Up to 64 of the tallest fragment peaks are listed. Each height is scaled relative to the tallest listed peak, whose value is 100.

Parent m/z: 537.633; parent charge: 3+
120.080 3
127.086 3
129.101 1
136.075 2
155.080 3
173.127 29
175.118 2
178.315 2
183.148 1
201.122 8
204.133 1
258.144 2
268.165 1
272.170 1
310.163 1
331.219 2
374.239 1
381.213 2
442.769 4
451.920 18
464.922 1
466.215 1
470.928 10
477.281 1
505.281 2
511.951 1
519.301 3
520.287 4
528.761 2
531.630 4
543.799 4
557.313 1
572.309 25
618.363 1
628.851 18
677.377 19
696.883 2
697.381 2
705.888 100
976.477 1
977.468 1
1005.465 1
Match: SLGPLGSDLLTPERR
Estimated probability: 0.99
Other candidates: -
Intensity explained: 88%
Backbone bonds with an ion: 9 of 14
Species: Rhodotorula toruloides
Observed mass: 1609.877 Da
Order not shown by the fragments: S1-L2, S7-D8, L9-T11, P12-E13
Fragment matches: 705.888 y13²⁺, 173.127 a2, 572.309 y10²⁺, 677.377 y12²⁺, 451.920 y12³⁺, 628.851 y11²⁺, 470.928 y13³⁺, 201.122 b2, 442.769 y7²⁺, 531.630 precursor-H2O³⁺, 543.799 y9²⁺, 155.080 GP internal, 127.086 GP-CO internal, 697.381 y13-NH3²⁺, 331.219 y2, 696.883 y13-H2O²⁺, 175.118 y1, 258.144 b3, 268.165 LGP internal, 557.313 y4

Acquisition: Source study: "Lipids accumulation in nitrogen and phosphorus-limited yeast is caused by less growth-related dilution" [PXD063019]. Species in the dataset: Yarrowia lipolytica and Rhodotorula toruloides. The sample: strain: IFO0880; material: cells; method: label-free data-dependent acquisition, Orbitrap Fusion Lumos. Digestion: trypsin. Precursor fragmentation: HCD.